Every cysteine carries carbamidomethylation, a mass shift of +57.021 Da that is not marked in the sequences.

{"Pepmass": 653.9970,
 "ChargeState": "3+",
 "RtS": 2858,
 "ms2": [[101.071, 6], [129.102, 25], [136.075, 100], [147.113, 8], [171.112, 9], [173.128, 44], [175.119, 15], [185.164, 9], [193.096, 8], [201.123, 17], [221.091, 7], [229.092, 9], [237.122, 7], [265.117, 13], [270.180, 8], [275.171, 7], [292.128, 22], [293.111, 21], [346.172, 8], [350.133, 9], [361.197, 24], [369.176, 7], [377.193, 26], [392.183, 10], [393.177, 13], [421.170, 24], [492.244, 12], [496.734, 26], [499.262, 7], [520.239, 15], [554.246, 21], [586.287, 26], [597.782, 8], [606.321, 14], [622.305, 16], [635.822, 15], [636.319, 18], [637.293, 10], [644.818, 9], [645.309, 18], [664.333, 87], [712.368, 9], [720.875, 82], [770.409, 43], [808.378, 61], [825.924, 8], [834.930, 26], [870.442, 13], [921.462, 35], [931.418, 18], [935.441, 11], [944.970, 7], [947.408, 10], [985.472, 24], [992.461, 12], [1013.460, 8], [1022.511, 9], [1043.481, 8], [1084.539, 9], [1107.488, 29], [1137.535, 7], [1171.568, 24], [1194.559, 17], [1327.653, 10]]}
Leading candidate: AGYEVIGVSVDNEKSHQK (confidence 0.99)
Molecular formula: C84H134N24O30
Theoretical neutral mass: 1958.9698 Da
Precursor mass error: -0.3 ppm
Matched intensity: 59%
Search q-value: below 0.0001
Neutral mass: 1958.969 Da
Order taken from the database: G2-Y3, N12-K14, S15-H16
What each peak is:
136.075: imm(Y)
664.333: y12^2+
720.875: y13^2+
770.409: y14^2+
834.930: y15^2+
586.287: y10^2+
129.102: y1-H2O
421.170: b4
1171.568: y10
985.472: y8
292.128: b3
293.111: internal YE
636.319: y11^2+ isotope
635.822: y11^2+
520.239: b5
870.442: y7
265.117: internal YE-CO
393.177: a4
492.244: a5
392.183: internal YEV
1327.653: y12
1084.539: y9
350.133: internal GYE
712.368: y13-NH3^2+
171.112: internal IG
825.924: y15-H2O^2+
193.096: internal GY-CO
270.180: internal VIG
147.113: y1
499.262: y4
221.091: internal GY
275.171: y2
944.970: y17^2+
101.071: a2

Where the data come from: Digestion protease: trypsin. Fragmentation: HCD; instrument: Orbitrap Exploris 480.